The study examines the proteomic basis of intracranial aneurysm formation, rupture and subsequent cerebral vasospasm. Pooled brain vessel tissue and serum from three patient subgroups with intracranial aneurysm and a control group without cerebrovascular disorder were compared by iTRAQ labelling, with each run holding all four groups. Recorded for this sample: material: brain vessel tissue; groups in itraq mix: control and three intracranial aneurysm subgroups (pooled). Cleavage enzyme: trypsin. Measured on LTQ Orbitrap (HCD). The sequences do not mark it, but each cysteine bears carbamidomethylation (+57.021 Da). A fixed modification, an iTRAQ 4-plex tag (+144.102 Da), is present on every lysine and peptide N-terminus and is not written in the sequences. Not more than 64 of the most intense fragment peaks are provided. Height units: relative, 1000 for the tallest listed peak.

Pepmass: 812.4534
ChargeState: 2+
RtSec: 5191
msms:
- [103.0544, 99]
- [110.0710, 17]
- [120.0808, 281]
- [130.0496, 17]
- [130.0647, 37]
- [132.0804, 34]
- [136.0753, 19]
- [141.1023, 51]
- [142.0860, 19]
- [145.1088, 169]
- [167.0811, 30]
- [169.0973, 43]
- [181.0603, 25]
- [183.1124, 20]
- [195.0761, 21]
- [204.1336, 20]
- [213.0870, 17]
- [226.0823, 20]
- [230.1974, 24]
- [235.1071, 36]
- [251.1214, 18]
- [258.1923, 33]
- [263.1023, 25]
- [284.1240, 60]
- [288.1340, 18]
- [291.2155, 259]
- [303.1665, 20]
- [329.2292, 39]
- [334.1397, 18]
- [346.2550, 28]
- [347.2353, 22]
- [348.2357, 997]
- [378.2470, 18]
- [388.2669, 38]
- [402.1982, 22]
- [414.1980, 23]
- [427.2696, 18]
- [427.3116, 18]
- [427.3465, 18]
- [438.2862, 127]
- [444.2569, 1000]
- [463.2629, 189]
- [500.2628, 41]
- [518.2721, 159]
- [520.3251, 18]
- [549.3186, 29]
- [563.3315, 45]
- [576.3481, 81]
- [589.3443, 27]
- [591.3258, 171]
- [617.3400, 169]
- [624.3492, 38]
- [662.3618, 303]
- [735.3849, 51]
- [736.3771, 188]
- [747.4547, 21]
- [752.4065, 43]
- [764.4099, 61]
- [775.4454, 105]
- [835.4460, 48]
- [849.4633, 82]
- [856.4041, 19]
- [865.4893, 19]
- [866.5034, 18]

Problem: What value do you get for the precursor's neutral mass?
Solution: That works out to 1622.892 Da: (m/z − 1.00728) × 2.

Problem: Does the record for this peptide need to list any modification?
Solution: The answer is no.

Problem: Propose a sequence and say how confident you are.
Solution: LADFALLCLDGK
Posterior probability: 99%
Not ruled out: none found

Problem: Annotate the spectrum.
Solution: Imm-F 120.0808, tag ion 145.1088, a1 230.1974, internal-DF-CO 235.1071, b1 258.1923, internal-DF 263.1023, y1 291.2155, b2 329.2292, internal-ADF 334.1397, y2 348.2357, b3 444.2569, y3 463.2629, a4 563.3315, y4 576.3481, b4 591.3258, b5 662.3618, y5 736.3771, a6 747.4547, b6 775.4454, y6 849.4633